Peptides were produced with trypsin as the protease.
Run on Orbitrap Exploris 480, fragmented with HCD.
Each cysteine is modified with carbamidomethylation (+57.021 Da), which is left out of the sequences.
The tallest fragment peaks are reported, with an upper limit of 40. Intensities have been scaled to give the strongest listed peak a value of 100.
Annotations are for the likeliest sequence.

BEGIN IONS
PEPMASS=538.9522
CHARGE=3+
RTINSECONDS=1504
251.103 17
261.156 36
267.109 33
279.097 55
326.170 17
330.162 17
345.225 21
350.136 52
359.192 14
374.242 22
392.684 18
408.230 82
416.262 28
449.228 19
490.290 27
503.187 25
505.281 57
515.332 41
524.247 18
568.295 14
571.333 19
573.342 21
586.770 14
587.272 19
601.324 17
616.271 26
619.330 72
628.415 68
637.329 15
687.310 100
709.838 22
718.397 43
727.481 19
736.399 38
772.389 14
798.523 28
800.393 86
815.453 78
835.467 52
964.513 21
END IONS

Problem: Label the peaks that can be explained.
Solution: 490.290: y4, 619.330: y5, 718.397: y6, 815.453: y7, 408.230: y7 2+, 251.103: b2, 503.187: b4, 616.271: b5, 687.310: b6, 800.393: b7, 449.228: b8 2+, 359.192: y3-H2O, 601.324: y5-H2O, 326.170: internal-PVE, 568.295: internal-PVEIE

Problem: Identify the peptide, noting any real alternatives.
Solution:
1. YSDHIALPVEIETK (confidence 99%)
Probably co-isolated: YDAVLVAIGR, 2+, precursor 538.81. Ions: 279.097: b2, 345.225: y3, 350.136: b3, 416.262: y4, 515.332: y5, 628.415: y6, 727.481: y7, 798.523: y8